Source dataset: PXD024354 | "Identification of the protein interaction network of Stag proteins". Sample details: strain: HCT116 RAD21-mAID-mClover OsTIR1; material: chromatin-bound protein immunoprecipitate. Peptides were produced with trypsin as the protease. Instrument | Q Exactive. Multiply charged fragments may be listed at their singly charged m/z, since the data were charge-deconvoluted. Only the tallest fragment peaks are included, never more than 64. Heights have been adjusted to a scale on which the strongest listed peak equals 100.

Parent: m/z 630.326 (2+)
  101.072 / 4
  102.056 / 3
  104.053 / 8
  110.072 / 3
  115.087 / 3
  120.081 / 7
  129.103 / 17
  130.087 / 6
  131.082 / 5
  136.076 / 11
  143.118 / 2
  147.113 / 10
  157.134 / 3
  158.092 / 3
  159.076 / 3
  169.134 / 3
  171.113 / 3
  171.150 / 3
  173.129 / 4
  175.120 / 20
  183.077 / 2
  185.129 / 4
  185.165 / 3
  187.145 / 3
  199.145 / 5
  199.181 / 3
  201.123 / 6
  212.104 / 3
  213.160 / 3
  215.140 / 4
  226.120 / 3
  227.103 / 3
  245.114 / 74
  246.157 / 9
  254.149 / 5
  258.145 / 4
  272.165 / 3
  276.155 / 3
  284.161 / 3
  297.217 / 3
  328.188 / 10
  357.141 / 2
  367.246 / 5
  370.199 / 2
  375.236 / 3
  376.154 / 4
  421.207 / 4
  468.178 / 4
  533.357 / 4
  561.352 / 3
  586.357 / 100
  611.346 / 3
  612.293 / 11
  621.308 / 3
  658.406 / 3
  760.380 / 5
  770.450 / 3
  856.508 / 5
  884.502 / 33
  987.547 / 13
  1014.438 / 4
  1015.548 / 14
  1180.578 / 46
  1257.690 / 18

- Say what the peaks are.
  102.056 [imm. E], 104.053 [imm. M], 227.103 [y2-18], 245.114 [y2], 367.246 [b3], 376.154 [y3], 421.207 [int(PPPE)], 533.357 [a5], 561.352 [b5], 658.406 [b6], 856.508 [a8], 884.502 [b8], 987.547 [a9], 1015.548 [b9]

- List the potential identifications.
  LPRPPPPEMPE
Estimated confidence: very high

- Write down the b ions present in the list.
  b3, b5, b6, b8 and b9.

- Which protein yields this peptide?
  Solute carrier family 25 member 3 (SLC25A3, Q00325), residues 342 to 352.

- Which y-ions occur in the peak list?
  y2 and y3.

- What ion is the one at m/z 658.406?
  m/z 658.406 corresponds to b6, i.e. the first 6 residues (LPRPPP), charge 1+.